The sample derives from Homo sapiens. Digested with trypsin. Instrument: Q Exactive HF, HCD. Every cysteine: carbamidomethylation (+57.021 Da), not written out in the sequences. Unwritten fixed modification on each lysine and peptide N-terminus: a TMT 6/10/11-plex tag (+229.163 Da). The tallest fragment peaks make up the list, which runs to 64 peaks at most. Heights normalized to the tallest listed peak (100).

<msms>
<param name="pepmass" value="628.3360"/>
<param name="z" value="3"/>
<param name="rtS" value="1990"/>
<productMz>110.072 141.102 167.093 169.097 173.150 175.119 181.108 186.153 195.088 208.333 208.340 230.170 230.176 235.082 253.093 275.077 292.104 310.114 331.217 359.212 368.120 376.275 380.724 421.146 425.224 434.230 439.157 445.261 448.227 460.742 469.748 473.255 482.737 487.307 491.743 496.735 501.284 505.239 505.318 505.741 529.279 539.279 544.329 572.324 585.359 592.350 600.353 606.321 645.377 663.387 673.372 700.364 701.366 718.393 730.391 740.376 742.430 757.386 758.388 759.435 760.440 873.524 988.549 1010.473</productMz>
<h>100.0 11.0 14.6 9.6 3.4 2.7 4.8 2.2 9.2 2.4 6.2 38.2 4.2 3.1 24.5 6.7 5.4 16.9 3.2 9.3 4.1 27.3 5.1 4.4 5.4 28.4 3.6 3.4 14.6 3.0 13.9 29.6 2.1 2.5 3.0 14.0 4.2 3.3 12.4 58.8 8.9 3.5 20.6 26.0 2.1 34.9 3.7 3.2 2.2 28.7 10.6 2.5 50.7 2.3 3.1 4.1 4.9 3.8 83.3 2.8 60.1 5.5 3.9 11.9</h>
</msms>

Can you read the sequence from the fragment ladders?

The neutral mass of the precursor (m/z 628.3360, 3+) is 1881.986 Da.

y series | from C-terminus | start H2O + H+ (19.018):
y1 376.275: +357.257 = K(+229.16)
y2 505.318: +129.043 = E
y3 592.350: +87.032 = S
y4 663.387: +71.037 = A
y5 760.440: +97.053 = P
y6 873.524: +113.084 = L/I
y7 988.549: +115.025 = D
From the final y ion to the whole peptide (MH+): 894.44 = a stretch of undetermined residues

The b series is read from the N-terminus and starts from a proton (1.007):
b1 359.212: +358.205 = E with the terminal +229.16
b2 473.255: +114.043 = N
b3 572.324: +99.069 = V
b4 701.366: +129.042 = E
b5 758.388: +57.022 = G
b7 1010.473: +252.085 = possibly D + H (order not shown)

Given the precursor mass, the b ion at 758.388 and the y ion at 988.549 break bonds that are 137.06 apart: H

Sequence matched: ENVEGHDLPASEK (theoretical mass 1881.984 Da). The ladders do not distinguish L from I.

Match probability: 99%
Marked peaks:
- imm(H), 110.072
- b5, 758.388
- y5, 760.440
- b7++, 505.741
- b4, 701.366
- intact tag, 230.170
- y3, 592.350
- b2, 473.255
- y4, 663.387
- y1, 376.275
- b3, 572.324
- int. HD, 253.093
- a3, 544.329
- int. GHD, 310.114
- int. GH-CO, 167.093
- b6++, 448.227
- b7-H2O++, 496.735
- y2, 505.318
- b7, 1010.473
- int. PA-CO, 141.102
- a4, 673.372
- int. PA, 169.097
- b1, 359.212
- int. GH, 195.088
- y6, 873.524
- y5++, 380.724
- y5-H2O, 742.430
- b5-H2O, 740.376
- y7, 988.549
- int. EGHD, 439.157
- a2, 445.261
- a1, 331.217
- a5, 730.391
- y2-H2O, 487.307
- y4-H2O, 645.377